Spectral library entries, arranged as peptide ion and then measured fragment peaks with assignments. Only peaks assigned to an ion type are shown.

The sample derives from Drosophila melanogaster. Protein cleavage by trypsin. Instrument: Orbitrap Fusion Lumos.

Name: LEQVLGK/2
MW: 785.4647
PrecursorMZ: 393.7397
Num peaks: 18
86.095 931 immonium L/I
102.053 295 immonium E
129.101 260 y1-18
147.111 203 y1
186.122 132 y2-18
204.132 627 y2
215.137 923 a2
243.132 421 b2
317.217 928 y3
339.163 251 internal EQV-18
357.174 291 internal EQV
371.190 121 b3
416.282 404 y4
527.319 742 y5-17
544.343 548 y5
623.346 654 b6-17
655.368 309 y6-18
673.381 999 y6
Est. probability: 99%

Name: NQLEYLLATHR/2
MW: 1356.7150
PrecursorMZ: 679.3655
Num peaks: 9
136.076 136 immonium Y
243.110 358 b2
356.194 192 b3
484.263 226 y4
485.235 130 b4
710.438 253 y6
873.482 555 y7
1002.521 675 y8
1115.614 999 y9
Est. probability: 99%